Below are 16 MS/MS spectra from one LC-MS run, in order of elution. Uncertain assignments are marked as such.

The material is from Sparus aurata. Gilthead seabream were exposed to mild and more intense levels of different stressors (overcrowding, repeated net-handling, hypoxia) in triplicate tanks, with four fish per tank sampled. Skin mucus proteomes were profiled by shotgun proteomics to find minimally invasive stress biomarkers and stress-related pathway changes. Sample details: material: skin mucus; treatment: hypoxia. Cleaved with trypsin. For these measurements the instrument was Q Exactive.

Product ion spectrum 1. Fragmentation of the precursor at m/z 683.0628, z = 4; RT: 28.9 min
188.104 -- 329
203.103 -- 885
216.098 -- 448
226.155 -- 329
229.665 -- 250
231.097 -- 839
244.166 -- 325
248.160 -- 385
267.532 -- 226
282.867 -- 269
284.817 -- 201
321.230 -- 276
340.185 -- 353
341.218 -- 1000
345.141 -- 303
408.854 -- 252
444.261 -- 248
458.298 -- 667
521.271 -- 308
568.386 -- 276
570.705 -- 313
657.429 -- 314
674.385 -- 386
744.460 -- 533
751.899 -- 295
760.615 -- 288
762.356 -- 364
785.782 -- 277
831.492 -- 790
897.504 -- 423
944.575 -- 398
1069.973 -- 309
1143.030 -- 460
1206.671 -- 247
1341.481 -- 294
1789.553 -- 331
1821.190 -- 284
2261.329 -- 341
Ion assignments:
248.160  y2 +TK
458.298  y4 +PI
657.429  y6 +AK
744.460  y7 +S
831.492  y8 +S
944.575  y9 +L
231.097  b2 +TE
345.141  b3 +N
568.386  y5-H2O
203.103  a2
Top hit: TENTPDDSC(cam)AHGANDAELSSAKPITK (90%)
PTMs: carbamidomethylation on C9
Precursor mass error: -0.9 ppm
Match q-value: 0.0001
Taxon: Sparus aurata

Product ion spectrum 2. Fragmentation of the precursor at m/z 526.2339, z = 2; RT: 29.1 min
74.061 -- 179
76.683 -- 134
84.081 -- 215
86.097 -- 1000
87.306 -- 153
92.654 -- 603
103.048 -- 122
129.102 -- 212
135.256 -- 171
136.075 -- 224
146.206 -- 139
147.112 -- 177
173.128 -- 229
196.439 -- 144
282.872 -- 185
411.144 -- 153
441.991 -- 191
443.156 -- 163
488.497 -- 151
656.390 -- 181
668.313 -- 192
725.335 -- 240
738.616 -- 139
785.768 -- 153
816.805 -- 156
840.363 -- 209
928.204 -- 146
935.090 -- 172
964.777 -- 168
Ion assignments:
668.313  y5
725.335  y6 +G
840.363  y7 +D
86.097  immonium L/I
136.075  immonium Y
Top hit: NPDGYC(cam)GLR (90%)
PTMs: carbamidomethylation on C6
Precursor mass error: -1.9 ppm
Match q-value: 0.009
Taxon: Sparus aurata

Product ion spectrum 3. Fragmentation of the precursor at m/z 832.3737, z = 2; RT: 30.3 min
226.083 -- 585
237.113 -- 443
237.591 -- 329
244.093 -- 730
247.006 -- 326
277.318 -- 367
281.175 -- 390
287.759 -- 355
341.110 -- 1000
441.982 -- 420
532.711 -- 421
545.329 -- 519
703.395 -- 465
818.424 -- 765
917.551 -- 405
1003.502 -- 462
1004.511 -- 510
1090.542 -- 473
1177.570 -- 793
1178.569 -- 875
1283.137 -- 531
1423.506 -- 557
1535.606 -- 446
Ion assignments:
545.329  y5
703.395  y7 +SA
818.424  y8 +D
1003.502  y10 +NA
1090.542  y11 +S
1177.570  y12 +S
244.093  b2 +EN
226.083  b2-H2O
341.110  b3-H2O
1004.511  y10 isotope
1178.569  y12 isotope
Top hit: ENDQSSNADSAVEAVK (90%)
PTMs: none
Precursor mass error: -0.3 ppm
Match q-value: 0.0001
Taxon: Sparus aurata

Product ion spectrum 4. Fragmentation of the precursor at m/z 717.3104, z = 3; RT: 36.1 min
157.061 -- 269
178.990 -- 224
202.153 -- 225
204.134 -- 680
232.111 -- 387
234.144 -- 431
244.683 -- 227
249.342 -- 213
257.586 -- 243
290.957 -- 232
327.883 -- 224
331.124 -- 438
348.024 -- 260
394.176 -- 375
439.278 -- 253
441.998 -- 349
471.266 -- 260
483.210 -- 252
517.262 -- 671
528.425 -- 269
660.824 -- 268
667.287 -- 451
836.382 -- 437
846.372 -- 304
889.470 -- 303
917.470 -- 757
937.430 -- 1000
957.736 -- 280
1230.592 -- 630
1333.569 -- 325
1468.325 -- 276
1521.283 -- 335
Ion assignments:
234.144  y2 +SK
394.176  y3 +C(cam)
836.382  y7
937.430  y8 +T
1333.569  y12
667.287  y12^2
846.372  y15^2 +C(cam)VV
331.124  b3 +SDQ
Top hit: SDQQC(cam)VVSDGHTAEELC(cam)SK (90%)
PTMs: carbamidomethylation on C5 and carbamidomethylation on C17
Precursor mass error: +1.9 ppm
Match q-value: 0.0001
Taxon: Sparus aurata

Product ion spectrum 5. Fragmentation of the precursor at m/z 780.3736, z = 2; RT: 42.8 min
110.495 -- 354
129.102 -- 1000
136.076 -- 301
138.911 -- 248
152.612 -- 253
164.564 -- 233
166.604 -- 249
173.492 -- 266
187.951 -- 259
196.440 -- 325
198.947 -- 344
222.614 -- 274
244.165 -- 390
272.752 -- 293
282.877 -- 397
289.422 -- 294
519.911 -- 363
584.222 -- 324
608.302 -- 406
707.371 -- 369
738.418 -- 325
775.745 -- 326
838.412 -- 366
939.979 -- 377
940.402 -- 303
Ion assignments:
244.165  y2 +PK
608.302  y6
707.371  y7 +V
838.412  y8 +M
129.102  y1-H2O
136.076  immonium Y
Top hit: VDKSEYMVGSYGPK (90%)
PTMs: none
Precursor mass error: -0.7 ppm
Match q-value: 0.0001
Taxon: Sparus aurata

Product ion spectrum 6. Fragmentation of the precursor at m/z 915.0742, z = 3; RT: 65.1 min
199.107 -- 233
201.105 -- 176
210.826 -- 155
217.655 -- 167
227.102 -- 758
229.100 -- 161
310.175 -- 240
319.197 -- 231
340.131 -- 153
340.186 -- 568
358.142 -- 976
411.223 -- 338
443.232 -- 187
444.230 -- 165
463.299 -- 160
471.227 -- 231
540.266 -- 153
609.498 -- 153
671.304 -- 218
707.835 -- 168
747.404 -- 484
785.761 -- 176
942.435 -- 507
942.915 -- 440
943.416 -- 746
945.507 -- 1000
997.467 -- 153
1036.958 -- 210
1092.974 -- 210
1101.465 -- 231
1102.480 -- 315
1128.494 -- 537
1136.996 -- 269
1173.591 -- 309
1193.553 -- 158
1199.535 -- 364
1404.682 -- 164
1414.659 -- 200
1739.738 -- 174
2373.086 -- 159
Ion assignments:
310.175  y2 +YK
942.435  y8
1128.494  y10 +DA
1199.535  y11 +A
1414.659  y13 +SK
707.835  y13^2
942.915  y17^2
1036.958  y19^2 +ST
1101.465  y20^2 +E
1136.996  y21^2 +A
229.100  b2 +MP
358.142  b3 +E
471.227  b4 +L
671.304  b6 +AE
1092.974  y20-NH3^2
340.131  b3-H2O
201.105  a2
443.232  a4
199.107  TP internal
227.102  PE internal
340.186  PEL internal
411.223  PELA internal
540.266  PELAE internal
943.416  y17^2 isotope
Top hit: MPELAESTPEEDSKADASNSAC(cam)LYK (90%)
PTMs: carbamidomethylation on C22
Precursor mass error: +0.3 ppm
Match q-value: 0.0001
Taxon: Sparus aurata

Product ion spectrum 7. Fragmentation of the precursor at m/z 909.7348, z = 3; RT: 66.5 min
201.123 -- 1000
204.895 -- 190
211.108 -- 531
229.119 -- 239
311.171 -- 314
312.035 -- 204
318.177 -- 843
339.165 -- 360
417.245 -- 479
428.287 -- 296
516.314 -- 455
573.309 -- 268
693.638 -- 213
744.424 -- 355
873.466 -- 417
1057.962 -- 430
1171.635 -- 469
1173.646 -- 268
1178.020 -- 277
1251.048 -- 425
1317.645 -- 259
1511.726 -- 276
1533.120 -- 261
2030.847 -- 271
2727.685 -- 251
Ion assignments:
318.177  y4
417.245  y5 +V
516.314  y6 +V
744.424  y8 +EV
873.466  y9 +E
1317.645  y13
1511.726  y15 +GH
229.119  b2 +EV
211.108  b2-H2O
339.165  b4-H2O
201.123  a2
Top hit: EVGAEQDDQEDGHDETVEEVVVGGGK (90%)
PTMs: none
Precursor mass error: +1.3 ppm
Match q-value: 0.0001
Taxon: Sparus aurata

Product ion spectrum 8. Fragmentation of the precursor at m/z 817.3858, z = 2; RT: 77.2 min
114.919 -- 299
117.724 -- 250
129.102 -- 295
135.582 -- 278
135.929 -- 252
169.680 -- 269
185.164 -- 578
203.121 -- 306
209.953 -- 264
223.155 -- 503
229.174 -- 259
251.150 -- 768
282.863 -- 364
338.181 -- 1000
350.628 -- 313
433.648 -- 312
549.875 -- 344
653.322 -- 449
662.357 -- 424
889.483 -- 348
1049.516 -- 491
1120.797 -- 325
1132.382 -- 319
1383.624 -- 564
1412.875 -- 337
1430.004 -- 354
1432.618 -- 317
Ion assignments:
338.181  y2 +YR
653.322  y5 +ISD
1383.624  y11
251.150  b2 +HL
223.155  a2
Top hit: HLC(cam)DQVIDISDYR (90%)
PTMs: carbamidomethylation on C3
Precursor mass error: +0.3 ppm
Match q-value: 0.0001
Taxon: Sparus aurata

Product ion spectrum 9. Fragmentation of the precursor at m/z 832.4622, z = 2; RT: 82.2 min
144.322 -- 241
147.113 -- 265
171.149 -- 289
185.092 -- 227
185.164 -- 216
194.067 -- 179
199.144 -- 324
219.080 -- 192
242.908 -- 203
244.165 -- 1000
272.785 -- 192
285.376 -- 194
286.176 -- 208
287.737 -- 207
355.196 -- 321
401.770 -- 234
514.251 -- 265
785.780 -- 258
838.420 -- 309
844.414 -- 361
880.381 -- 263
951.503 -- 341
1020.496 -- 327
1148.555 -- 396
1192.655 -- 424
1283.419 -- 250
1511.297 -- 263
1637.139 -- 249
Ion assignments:
147.113  y1 +K
838.420  y7
951.503  y8 +L
1192.655  y10 +LQ
199.144  b2 +VV
286.176  b3 +S
355.196  b4-H2O
171.149  a2
Top hit: VVSSVLQLGNMNFKK (90%)
PTMs: none
Precursor mass error: -1.7 ppm
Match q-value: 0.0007
Taxon: Sparus aurata

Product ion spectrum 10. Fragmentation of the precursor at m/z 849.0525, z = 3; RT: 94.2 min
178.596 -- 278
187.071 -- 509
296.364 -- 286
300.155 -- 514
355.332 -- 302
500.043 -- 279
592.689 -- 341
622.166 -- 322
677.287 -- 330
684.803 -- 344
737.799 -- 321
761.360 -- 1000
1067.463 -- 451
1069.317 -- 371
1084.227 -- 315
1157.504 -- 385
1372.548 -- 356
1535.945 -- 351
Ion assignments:
761.360  y7
1157.504  y11
684.803  y13^2 +PN
187.071  b2 +GE
300.155  b3 +I
Top hit: GEILGC(cam)FGLTEPNHGSDPAGMETR (60%); or something unlisted (40%)

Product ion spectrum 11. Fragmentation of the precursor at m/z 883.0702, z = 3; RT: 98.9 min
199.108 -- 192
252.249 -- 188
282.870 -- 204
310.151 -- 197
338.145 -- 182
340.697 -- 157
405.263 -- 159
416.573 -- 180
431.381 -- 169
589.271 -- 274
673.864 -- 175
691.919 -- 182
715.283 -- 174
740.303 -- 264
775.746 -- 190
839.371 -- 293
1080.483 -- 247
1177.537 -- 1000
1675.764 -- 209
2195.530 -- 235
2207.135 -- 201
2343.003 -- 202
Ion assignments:
1080.483  y10
1177.537  y11 +P
589.271  y11^2
740.303  b7
839.371  b8 +V
Top hit: MGHGDEIVLADANFPTSSIC(cam)AC(cam)GPK (60%); or something unlisted (40%)

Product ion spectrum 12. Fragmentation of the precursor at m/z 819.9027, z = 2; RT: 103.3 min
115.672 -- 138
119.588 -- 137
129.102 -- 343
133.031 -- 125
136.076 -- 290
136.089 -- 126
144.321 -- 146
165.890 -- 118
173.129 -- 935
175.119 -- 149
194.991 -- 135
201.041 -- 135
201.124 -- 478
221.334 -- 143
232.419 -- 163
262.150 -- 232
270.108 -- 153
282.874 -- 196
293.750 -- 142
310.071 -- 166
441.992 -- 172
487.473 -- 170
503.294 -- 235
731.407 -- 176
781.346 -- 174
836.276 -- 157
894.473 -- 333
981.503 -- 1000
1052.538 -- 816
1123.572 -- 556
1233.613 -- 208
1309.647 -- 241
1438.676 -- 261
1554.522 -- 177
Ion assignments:
175.119  y1 +R
262.150  y2 +S
503.294  y4 +QI
731.407  y6 +LD
894.473  y7 +Y
981.503  y8 +S
1052.538  y9 +A
1123.572  y10 +A
1309.647  y12 +GE
1438.676  y13 +E
201.124  b2 +TV
173.129  a2
136.076  immonium Y
Top hit: TVEGEAASYLDQISR (99%)
PTMs: none
Precursor mass error: +0.7 ppm
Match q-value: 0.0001
Taxon: Sparus aurata

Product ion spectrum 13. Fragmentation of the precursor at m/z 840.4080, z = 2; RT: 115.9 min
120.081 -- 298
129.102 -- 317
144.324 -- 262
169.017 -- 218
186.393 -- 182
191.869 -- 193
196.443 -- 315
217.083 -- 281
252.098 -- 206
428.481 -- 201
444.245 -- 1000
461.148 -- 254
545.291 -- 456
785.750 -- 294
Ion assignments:
444.245  y4
545.291  y5 +T
217.083  b2 +(ac)-SS
129.102  y1-H2O
461.148  SEED internal
120.081  immonium F
Top hit: (ac)-SSEEDFSLVVTPAEK (60%); or something unlisted (40%)

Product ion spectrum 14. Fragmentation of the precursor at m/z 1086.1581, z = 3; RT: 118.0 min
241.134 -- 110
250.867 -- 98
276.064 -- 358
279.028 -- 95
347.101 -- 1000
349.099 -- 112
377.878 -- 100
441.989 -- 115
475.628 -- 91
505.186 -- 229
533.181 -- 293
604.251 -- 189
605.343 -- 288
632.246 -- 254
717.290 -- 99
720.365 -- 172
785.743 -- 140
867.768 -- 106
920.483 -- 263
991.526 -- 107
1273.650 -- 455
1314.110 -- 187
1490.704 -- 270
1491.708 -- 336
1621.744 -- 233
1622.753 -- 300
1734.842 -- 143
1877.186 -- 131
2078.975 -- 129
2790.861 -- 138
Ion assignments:
605.343  y5
720.365  y6 +D
920.483  y8 +TV
991.526  y9 +A
1273.650  y12 +PNA
1490.704  y14 +GC(cam)
1621.744  y15 +M
1734.842  y16 +I
2078.975  y20
276.064  b2 +C(cam)D
347.101  b3 +A
533.181  b4 +W
632.246  b5 +V
505.186  a4
604.251  a5
349.099  MGC(cam) internal
1491.708  y14 isotope
1622.753  y15 isotope
Top hit: C(cam)DAWVINSMTESGAIMGC(cam)PNAATVDGC(cam)LKK (90%)
PTMs: carbamidomethylation on C1, carbamidomethylation on C18 and carbamidomethylation on C27
Precursor mass error: +1.0 ppm
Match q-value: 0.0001

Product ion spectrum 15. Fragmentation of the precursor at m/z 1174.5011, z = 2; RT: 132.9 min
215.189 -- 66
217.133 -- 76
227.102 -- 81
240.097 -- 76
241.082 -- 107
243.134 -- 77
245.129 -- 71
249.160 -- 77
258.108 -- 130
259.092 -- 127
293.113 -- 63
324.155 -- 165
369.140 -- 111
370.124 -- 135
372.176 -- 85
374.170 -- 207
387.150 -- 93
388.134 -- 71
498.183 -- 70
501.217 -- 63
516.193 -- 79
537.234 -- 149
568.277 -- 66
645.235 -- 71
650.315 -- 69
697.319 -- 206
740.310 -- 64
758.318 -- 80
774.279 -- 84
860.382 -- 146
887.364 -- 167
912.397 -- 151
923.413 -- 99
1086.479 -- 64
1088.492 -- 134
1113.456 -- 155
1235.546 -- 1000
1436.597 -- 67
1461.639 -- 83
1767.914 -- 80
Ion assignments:
912.397  y7
1235.546  y10 +PPE
1461.639  y12 +PE
243.134  b2 +IE
372.176  b3 +E
501.217  b4 +E
758.318  b6 +EQ
887.364  b7 +E
1113.456  b9 +PE
1436.597  b12 +PPE
740.310  b6-H2O
217.133  PF-CO internal
227.102  EP internal
240.097  EQ-H2O internal
241.082  EE-H2O internal
245.129  PF internal
258.108  EQ internal
259.092  EE internal
293.113  EY internal
324.155  PEP internal
369.140  EEQ-H2O internal
370.124  EEE-H2O internal
374.170  EPF internal
387.150  EEQ internal
388.134  EEE internal
516.193  EEEQ internal
537.234  PFEY internal
568.277  PPEPF internal
650.315  PFEYI internal
697.319  PPEPFE internal
Top hit: IEEEEQEPEPPEPFEYIDE (90%)
PTMs: none
Precursor mass error: -1.2 ppm
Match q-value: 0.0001
Taxon: Sparus aurata

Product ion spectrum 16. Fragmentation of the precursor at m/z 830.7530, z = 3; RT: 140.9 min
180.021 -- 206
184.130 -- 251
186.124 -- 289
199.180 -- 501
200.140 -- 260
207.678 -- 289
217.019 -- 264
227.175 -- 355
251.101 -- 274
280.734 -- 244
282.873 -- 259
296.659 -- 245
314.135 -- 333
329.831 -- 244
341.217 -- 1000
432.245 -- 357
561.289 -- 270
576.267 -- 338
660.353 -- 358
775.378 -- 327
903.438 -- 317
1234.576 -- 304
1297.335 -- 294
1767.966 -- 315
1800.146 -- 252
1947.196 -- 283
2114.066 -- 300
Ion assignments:
432.245  y4
561.289  y5 +E
660.353  y6 +V
775.378  y7 +D
903.438  y8 +Q
227.175  b2 +II
341.217  b3 +N
199.180  a2
314.135  PTD internal
576.267  PTDVY internal
Top hit: IINVPTDVYELGC(cam)IQDVEDGLK (90%)
PTMs: carbamidomethylation on C13
Precursor mass error: +0.5 ppm
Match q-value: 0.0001